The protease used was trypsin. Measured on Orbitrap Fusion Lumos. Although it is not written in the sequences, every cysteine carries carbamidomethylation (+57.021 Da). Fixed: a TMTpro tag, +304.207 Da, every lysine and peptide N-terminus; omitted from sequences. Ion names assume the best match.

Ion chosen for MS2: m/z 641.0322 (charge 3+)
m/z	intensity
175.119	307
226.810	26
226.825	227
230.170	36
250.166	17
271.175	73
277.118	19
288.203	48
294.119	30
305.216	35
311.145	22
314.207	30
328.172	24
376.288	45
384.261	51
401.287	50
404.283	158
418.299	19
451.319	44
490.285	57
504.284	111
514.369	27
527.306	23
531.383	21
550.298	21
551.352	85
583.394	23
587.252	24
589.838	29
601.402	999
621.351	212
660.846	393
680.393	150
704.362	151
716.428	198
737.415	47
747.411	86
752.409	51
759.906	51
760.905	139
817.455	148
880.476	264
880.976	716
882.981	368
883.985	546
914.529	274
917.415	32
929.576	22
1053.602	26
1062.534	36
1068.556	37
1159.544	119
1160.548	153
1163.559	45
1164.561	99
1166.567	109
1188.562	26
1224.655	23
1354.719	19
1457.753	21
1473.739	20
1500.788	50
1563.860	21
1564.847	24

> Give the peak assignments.
m/z 175.119: y1
m/z 288.203: y2
m/z 401.287: y3
m/z 514.369: y4
m/z 601.402: y5
m/z 716.428: y6
m/z 914.529: y8
m/z 621.351: y11++
m/z 404.283: b1
m/z 551.352: b2
m/z 680.393: b3
m/z 737.415: b4
m/z 504.284: b6++
m/z 660.846: b9++
m/z 704.362: b10++
m/z 760.905: b11++
m/z 271.175: y2-NH3
m/z 384.261: y3-NH3
m/z 583.394: y5-H2O
m/z 1053.602: y9-NH3
m/z 527.306: y9-NH3++
m/z 1500.788: y13-NH3
m/z 376.288: a1
m/z 277.118: internal FE
m/z 314.207: internal SIL
m/z 328.172: internal GNR
m/z 305.216: intact tag

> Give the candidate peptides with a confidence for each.
VFEGNRPTN[Deamidated]SILLR
How sure: 99%

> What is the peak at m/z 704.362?
The identity of the m/z 704.362 peak is b10++: the first 10 residues (VFEGNRPTNS), charge 2+.